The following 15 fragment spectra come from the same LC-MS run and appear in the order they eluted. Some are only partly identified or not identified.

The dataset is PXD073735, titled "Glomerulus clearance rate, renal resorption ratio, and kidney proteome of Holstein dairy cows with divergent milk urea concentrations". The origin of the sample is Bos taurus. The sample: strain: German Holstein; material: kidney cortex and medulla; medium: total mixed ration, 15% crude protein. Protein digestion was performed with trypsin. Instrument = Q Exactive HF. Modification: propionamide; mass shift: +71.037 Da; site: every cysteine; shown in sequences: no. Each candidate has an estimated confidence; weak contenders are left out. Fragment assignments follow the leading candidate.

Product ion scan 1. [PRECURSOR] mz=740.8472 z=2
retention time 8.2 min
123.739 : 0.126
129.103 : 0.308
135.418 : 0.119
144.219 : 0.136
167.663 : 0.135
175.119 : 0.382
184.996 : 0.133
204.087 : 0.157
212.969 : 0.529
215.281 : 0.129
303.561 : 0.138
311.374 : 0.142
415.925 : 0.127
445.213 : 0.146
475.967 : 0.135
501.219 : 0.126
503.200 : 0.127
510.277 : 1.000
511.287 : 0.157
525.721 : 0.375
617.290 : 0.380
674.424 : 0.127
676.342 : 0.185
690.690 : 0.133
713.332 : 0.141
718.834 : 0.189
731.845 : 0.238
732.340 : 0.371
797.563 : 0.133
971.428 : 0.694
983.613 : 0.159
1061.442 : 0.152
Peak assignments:
510.277	y4
971.428	b11
175.119	y1
732.340	p-NH3++
731.845	p-H2O++
445.213	b5
Leading candidate: GSGSRPGAEGDTPHR
Estimated confidence: possible
Other possibilities: none found
Measured neutral mass: 1479.680 Da

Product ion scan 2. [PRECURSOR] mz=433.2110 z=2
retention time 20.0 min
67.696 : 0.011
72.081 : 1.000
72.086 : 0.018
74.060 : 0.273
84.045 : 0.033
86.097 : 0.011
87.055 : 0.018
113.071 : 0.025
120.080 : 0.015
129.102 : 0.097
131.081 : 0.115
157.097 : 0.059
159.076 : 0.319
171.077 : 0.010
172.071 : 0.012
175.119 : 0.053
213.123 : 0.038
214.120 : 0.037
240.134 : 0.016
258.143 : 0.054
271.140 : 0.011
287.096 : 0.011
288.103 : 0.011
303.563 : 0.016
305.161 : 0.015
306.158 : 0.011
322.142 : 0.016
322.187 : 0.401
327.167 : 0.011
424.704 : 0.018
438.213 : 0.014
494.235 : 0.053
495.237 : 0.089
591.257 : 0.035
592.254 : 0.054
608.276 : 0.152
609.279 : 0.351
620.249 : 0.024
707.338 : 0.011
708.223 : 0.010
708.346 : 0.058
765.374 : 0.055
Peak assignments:
72.081	imm(V)
322.187	y2
159.076	b2
74.060	a1
608.276	y5
131.081	a2
129.102	internal-GV-CO
157.097	internal-GV
258.143	b3
175.119	y1
494.235	y4
214.120	internal-VN
591.257	y5-NH3
87.055	imm(N)
240.134	b3-H2O
305.161	y2-NH3
120.080	imm(F)
172.071	internal-NG
287.096	internal-NGD
707.338	y6
271.140	internal-GVN
Leading candidate: TGVNGDFR
Estimated confidence: confident
Other possibilities: none found
PTMs: none
Measured neutral mass: 864.407 Da
Stretches of unproven order: T1-G2, G5-D6

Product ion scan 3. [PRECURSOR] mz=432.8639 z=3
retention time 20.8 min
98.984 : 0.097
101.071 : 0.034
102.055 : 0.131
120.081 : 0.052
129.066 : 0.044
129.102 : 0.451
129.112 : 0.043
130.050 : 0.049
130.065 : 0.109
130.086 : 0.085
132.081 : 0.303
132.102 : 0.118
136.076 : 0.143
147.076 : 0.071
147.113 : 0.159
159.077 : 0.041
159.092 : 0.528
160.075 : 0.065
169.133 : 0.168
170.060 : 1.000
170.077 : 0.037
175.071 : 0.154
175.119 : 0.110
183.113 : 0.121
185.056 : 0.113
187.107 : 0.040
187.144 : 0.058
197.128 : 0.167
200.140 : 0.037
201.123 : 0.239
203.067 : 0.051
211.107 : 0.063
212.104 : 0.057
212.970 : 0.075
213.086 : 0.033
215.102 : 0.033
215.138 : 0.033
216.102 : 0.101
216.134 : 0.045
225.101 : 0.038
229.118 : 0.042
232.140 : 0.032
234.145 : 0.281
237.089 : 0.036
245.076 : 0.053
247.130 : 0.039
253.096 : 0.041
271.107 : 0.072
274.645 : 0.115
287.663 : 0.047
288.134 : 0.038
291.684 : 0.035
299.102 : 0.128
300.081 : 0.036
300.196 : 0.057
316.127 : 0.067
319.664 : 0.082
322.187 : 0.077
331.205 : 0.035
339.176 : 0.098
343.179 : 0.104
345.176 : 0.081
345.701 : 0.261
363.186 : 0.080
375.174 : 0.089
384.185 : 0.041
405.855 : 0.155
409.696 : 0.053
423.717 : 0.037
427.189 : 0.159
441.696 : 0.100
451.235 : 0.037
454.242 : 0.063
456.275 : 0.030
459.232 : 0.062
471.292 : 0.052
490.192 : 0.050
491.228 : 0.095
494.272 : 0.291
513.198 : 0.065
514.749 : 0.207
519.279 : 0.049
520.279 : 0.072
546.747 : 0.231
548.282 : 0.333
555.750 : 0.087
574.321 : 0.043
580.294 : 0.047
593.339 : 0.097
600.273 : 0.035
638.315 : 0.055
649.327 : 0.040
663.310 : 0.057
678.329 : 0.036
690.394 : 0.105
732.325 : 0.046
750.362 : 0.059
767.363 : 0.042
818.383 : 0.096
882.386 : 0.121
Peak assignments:
159.092	imm(W)
129.102	y1-H2O
234.145	y2
546.747	y9-H2O++
427.189	p-NH3+++
147.113	y1
102.055	imm(E)
882.386	y7
441.696	y7++
818.383	y7-CH4SO
491.228	y8++
375.174	y6-H2O++
555.750	y9++
130.086	y1-NH3
319.664	y5++
345.176	y3-H2O
363.186	y3
316.127	b2
459.232	y8-CH4SO++
638.315	y5
409.696	y7-CH4SO++
287.663	y5-CH4SO++
216.134	y2-H2O
574.321	y5-CH4SO
767.363	y6
384.185	y6++
288.134	a2
Leading candidate: WEVDEM[Oxidation]KESK
Estimated confidence: confident
Other possibilities: none found
PTMs: oxidation on M6
Measured neutral mass: 1295.570 Da
Stretches of unproven order: M6-K7

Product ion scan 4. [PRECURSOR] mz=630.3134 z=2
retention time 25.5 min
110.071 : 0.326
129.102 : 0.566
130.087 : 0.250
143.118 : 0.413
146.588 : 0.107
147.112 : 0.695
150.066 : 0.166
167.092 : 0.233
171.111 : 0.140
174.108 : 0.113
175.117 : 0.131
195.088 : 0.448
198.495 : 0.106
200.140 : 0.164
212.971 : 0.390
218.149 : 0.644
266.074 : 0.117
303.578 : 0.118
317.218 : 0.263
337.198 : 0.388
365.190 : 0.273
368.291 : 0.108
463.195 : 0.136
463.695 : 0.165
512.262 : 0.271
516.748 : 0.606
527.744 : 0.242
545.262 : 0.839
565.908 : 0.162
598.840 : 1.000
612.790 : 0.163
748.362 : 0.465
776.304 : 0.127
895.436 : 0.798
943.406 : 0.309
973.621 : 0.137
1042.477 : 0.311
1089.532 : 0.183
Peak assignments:
545.262	y9++
895.436	y7
147.112	y1
218.149	y2
516.748	y8++
129.102	y1-H2O
748.362	y6
195.088	internal-GH
143.118	a2
337.198	a4
110.071	imm(H)
1042.477	b9
943.406	b8
365.190	b4
512.262	b5
317.218	y3
130.087	y1-NH3
167.092	internal-GH-CO
1089.532	y9
463.695	b8-NH3++
200.140	a3
171.111	b2
463.195	b8-H2O++
Leading candidate: GIGHFCQEVAK
Estimated confidence: confident
Other possibilities: none found
PTMs: only the fixed ones
Measured neutral mass: 1258.612 Da
Stretches of unproven order: G1-I2, C6-E8

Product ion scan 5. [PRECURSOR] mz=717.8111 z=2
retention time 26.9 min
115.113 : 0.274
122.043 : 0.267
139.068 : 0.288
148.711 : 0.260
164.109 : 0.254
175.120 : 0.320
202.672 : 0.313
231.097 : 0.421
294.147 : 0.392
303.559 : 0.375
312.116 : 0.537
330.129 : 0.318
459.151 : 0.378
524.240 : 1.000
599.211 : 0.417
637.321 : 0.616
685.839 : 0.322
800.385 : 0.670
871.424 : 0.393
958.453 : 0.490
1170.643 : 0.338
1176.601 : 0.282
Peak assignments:
524.240	y4
800.385	y6
637.321	y5
312.116	b3-H2O
958.453	y8
231.097	a2
871.424	y7
294.147	y2
459.151	b4-H2O
330.129	b3
Leading candidate: EEAM[Oxidation]SAYITEM[Oxidation]K
Estimated confidence: confident
Other possibilities: none found
PTMs: oxidation on M4 and oxidation on M11
Measured neutral mass: 1433.608 Da
Stretches of unproven order: E1-A3, T9-E10, M11-K12

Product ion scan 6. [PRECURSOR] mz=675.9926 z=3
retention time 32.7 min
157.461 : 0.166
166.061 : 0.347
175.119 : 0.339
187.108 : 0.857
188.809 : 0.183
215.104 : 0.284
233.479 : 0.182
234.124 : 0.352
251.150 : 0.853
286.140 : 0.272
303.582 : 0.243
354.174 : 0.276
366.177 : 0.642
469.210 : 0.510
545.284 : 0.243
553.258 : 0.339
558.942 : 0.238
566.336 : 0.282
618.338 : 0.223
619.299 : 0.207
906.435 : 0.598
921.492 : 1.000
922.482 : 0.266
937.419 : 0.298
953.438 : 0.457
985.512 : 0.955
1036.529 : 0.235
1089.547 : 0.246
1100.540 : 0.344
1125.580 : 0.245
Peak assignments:
187.108	a2
906.435	y15++
469.210	b8++
553.258	b10++
937.419	b8
215.104	b2
1089.547	y9
545.284	y9++
Leading candidate: DVEEGRHNPAFELQEQK
Estimated confidence: possible
Other possibilities: none found
Measured neutral mass: 2024.956 Da

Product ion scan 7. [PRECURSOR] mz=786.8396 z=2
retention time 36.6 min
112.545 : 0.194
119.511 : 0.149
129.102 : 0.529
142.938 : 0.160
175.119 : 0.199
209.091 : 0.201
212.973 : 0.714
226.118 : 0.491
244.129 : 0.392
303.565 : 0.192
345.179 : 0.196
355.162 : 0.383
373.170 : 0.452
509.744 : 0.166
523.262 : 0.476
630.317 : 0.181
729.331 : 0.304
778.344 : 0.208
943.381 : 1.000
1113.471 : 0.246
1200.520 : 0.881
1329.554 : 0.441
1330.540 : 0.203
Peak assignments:
943.381	y8
1200.520	y11
226.118	b2-H2O
523.262	y5
373.170	b3
1329.554	y12
244.129	b2
355.162	b3-H2O
729.331	y13++
1113.471	y10
778.344	p-NH3++
175.119	y1
345.179	a3
630.317	b6
Leading candidate: DKESGICMDSGGFR
Estimated confidence: confident
Other possibilities: none found
PTMs: only the fixed ones
Measured neutral mass: 1571.665 Da
Stretches of unproven order: G5-I6, C7-D9, S10-F13

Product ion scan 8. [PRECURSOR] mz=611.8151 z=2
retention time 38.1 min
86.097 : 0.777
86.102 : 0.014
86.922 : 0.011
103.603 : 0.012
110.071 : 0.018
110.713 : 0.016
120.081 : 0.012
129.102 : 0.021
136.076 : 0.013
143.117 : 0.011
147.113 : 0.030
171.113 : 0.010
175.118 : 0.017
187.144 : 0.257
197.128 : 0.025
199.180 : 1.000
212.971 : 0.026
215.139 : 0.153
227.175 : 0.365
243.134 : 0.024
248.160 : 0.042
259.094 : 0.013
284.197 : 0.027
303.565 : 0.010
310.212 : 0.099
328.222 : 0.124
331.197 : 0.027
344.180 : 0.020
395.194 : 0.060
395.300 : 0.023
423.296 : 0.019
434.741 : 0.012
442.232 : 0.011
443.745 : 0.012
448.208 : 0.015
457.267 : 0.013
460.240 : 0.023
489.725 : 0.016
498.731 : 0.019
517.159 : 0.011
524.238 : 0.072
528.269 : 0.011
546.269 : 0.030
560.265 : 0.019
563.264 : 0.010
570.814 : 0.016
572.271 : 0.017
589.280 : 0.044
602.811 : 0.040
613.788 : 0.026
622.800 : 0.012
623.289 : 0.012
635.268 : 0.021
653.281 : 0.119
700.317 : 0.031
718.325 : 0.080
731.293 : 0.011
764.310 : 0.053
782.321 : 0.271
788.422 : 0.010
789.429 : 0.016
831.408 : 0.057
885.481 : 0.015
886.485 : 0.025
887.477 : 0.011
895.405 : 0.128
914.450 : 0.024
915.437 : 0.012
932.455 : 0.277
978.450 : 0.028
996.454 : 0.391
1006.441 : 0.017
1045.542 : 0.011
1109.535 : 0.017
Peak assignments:
199.180	a2
86.097	imm(L/I)
996.454	y8
227.175	b2
932.455	y8-CH4SO
782.321	y6
187.144	internal-IT-CO
215.139	internal-IT
895.405	y7
328.222	b3
653.281	y5
310.212	b3-H2O
718.325	y6-CH4SO
524.238	y4
395.194	y3
831.408	y7-CH4SO
764.310	y6-H2O
589.280	y5-CH4SO
248.160	y2
602.811	p-H2O++
147.113	y1
546.269	y9-H2O++
978.450	y8-H2O
331.197	y3-CH4SO
197.128	internal-IT-H2O
243.134	internal-LE
460.240	y4-CH4SO
635.268	y5-H2O
129.102	y1-H2O
344.180	internal-TLE
498.731	y8++
423.296	b4-H2O
1109.535	y9
489.725	y8-H2O++
448.208	y7++
457.267	internal-ITLE
259.094	internal-EE
1045.542	y9-CH4SO
Leading candidate: LITLEEEM[Oxidation]TK
Estimated confidence: confident
Other possibilities: none found
PTMs: oxidation on M8
Measured neutral mass: 1221.616 Da
Stretches of unproven order: none

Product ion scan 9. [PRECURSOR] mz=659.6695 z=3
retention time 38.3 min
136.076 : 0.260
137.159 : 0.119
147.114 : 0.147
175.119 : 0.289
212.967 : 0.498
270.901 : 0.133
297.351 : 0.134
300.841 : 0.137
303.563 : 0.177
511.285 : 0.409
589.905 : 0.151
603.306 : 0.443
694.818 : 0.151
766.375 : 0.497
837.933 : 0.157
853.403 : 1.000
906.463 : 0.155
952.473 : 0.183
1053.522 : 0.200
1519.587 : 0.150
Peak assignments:
853.403	y7
766.375	y6
603.306	y5
511.285	b5
175.119	y1
136.076	imm(Y)
1053.522	y9
952.473	y8
906.463	b10-H2O
Leading candidate: KEPGVPASASTVSYGELER
Estimated confidence: probable
Other possibilities: none found
PTMs: none
Measured neutral mass: 1975.987 Da
Stretches of unproven order: K1-V5, P6-S10, G15-E18

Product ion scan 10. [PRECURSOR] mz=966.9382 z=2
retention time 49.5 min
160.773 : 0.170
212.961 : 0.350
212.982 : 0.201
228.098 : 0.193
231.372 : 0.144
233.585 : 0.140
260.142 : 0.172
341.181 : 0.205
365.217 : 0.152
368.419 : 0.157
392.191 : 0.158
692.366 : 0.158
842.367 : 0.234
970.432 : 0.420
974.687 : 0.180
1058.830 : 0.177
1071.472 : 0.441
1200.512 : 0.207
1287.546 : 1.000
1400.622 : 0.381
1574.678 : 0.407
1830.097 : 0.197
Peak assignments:
1287.546	y13
1071.472	y11
970.432	y10
1574.678	y15
1400.622	y14
842.367	y8
1200.512	y12
341.181	b4-H2O
228.098	b3-H2O
260.142	y2-H2O
Leading candidate: ASSICISETGAGSDSFAMK
Estimated confidence: probable
Other possibilities: none found
PTMs: only the fixed ones
Measured neutral mass: 1931.862 Da
Stretches of unproven order: A1-I4, G10-A11, G12-K19

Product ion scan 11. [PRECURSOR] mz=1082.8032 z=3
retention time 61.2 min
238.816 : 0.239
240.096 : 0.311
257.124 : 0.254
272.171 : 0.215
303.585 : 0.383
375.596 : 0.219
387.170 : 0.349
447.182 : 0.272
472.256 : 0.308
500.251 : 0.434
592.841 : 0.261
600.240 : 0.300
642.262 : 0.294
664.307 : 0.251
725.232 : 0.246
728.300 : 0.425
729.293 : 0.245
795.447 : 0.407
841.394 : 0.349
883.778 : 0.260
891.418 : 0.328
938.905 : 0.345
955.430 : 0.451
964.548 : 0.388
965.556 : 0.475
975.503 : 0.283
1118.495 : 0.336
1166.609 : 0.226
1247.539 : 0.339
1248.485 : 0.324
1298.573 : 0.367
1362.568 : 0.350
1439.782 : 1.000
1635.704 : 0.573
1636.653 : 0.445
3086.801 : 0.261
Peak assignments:
1635.704	y12
955.430	y7
500.251	b4-NH3
728.300	y5
1298.573	y10-CH4SO
1362.568	y10
841.394	y6
387.170	b3-NH3
1247.539	y9
1118.495	y8
240.096	b2-NH3
600.240	y4
257.124	b2
664.307	y5-CH4SO
Leading candidate: QQFIEYDKNSDGSVSWDEYNIQM[Oxidation]YDR
Estimated confidence: probable
Other possibilities: none found
PTMs: oxidation on M23
Measured neutral mass: 3245.388 Da
Stretches of unproven order: F3-V14, S15-W16, M23-R26

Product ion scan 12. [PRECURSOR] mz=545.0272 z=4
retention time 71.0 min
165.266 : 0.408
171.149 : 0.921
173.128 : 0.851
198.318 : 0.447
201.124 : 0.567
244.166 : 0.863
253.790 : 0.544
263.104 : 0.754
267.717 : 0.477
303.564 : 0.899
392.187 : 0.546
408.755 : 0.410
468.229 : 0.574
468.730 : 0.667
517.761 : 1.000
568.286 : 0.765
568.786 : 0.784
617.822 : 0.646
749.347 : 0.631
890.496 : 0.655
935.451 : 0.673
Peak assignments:
517.761	y9++
244.166	y2
173.128	internal-VT-CO
568.786	y10++ isotope
568.286	y10++
263.104	internal-DF
935.451	y8
468.730	y8++ isotope
617.822	y11++
749.347	y6
468.229	y8++
201.124	internal-VT
392.187	b3
Leading candidate: YLDFFSGIVTVSVGHCHPK
Estimated confidence: probable
Other possibilities: none found
PTMs: only the fixed ones
Measured neutral mass: 2176.080 Da
Stretches of unproven order: Y1-D3, F4-I8, S12-V13, G14-H17, P18-K19

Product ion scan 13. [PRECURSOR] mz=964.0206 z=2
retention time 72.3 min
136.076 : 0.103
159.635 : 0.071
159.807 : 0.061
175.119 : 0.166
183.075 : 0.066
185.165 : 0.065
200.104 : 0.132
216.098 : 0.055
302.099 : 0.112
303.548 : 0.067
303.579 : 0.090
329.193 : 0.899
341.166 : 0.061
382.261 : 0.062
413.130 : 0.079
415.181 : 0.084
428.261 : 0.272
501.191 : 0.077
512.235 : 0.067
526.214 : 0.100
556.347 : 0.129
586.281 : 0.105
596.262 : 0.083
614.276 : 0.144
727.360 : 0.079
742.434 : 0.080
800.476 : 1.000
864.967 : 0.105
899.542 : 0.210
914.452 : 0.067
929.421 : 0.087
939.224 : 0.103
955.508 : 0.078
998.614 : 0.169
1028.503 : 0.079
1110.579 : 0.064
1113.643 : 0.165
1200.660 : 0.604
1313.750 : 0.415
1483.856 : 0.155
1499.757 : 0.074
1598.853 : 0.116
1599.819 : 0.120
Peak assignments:
800.476	y7
329.193	y3
1200.660	y11
1313.750	y12
428.261	y4
899.542	y8
998.614	y9
175.119	y1
1113.643	y10
1483.856	y14
614.276	b6
200.104	b2
556.347	y5
1598.853	b15
302.099	internal-DEG
586.281	a6
929.421	b9
415.181	internal-DEGL
596.262	b6-H2O
742.434	y14++
727.360	b7
1028.503	b10
955.508	p-NH3++
501.191	b5
1499.757	b14
183.075	b2-NH3
Leading candidate: AQDEGLLSDVVPFKVPGR
Estimated confidence: confident
Other possibilities: none found
PTMs: none
Measured neutral mass: 1926.027 Da
Stretches of unproven order: A1-Q2, D3-E4, P12-F13, P16-G17

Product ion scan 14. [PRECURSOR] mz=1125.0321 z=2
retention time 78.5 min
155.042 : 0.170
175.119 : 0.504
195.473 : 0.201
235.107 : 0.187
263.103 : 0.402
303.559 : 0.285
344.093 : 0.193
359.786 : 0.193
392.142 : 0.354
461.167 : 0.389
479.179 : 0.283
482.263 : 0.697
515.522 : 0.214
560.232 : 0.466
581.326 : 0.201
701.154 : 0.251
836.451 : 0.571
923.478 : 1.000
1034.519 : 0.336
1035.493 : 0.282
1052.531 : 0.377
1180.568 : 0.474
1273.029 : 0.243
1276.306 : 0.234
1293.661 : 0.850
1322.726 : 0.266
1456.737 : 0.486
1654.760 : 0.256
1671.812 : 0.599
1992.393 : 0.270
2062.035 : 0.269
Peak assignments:
923.478	y9
1293.661	y12
482.263	y4
1671.812	y15
836.451	y8
1456.737	y13
1180.568	y11
560.232	b5-H2O
263.103	b2
461.167	b4-H2O
1052.531	y10
392.142	b3
1034.519	y10-H2O
479.179	b4
1035.493	y10-NH3
581.326	y5
235.107	a2
Leading candidate: DFESVNTYLQESPASVFTSK
Estimated confidence: confident
Other possibilities: none found
PTMs: none
Measured neutral mass: 2248.050 Da
Stretches of unproven order: D1-F2, N6-T7, P13-S15, F17-K20

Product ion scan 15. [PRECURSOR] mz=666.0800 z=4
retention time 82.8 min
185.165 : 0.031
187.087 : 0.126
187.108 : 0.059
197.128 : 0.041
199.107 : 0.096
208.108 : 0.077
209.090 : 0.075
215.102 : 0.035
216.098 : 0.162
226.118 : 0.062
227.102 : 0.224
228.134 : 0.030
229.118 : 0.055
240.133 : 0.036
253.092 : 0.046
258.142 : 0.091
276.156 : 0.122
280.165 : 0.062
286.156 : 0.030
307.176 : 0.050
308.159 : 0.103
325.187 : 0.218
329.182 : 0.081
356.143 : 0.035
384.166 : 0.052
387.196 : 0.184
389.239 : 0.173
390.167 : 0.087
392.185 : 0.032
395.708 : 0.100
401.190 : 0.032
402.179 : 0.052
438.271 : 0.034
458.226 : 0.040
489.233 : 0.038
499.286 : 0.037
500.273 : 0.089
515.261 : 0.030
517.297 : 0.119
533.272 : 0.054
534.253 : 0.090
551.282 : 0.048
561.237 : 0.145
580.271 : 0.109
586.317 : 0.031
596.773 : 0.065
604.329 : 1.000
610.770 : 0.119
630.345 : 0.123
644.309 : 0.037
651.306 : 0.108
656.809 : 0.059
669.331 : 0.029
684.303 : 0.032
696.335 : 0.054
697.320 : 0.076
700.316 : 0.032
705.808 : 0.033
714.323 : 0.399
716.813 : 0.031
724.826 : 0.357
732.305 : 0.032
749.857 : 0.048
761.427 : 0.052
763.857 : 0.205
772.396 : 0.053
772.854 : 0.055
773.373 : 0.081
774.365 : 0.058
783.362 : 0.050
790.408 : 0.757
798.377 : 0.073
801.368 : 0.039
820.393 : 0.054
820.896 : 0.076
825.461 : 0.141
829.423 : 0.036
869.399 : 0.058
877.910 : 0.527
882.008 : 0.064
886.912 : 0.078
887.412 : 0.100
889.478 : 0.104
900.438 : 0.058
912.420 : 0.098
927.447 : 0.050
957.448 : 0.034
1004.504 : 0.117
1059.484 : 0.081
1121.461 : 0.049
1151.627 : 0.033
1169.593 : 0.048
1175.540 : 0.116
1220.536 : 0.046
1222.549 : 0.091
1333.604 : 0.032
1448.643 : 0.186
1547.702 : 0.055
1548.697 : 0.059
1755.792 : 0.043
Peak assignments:
604.329	y5
790.408	y6
877.910	b15-H2O++
714.323	b12-H2O++
227.102	internal-PE
325.187	b3
763.857	b13-H2O++
387.196	y6-NH3++
389.239	y3
216.098	internal-SQ
276.156	y2
517.297	y4
1004.504	y8
1175.540	b10-H2O
889.478	y7
308.159	b3-NH3
395.708	y6++
887.412	b15++ isotope
199.107	internal-PE-CO
258.142	y2-H2O
534.253	b5-NH3
500.273	y4-NH3
390.167	internal-PEY
329.182	internal-SQL
886.912	b15++
208.108	b2-H2O
820.896	b14-NH3++
697.320	b6-NH3
209.090	b2-NH3
226.118	b2
187.108	internal-DV-CO
656.809	b11-H2O++
772.854	b13++
229.118	internal-LD
696.335	b6-H2O
533.272	b5-H2O
820.393	b14-H2O++
772.396	y6-H2O
384.166	internal-WSQ-H2O
402.179	internal-WSQ
307.176	b3-H2O
927.447	b16-H2O++
551.282	b5
253.092	internal-HD
1755.792	b15-NH3
197.128	internal-PV
458.226	internal-SQLE
489.233	internal-VPEY
499.286	y4-H2O
215.102	internal-DV
957.448	b8-H2O
586.317	y5-H2O
515.261	internal-WSQL
286.156	internal-VW
Leading candidate: QPVPEYFNFAHDVLDVWSQLEK
Estimated confidence: confident
Other possibilities: none found
PTMs: none
Measured neutral mass: 2660.291 Da
Stretches of unproven order: Q1-P2, P4-E5, Y6-V13, E21-K22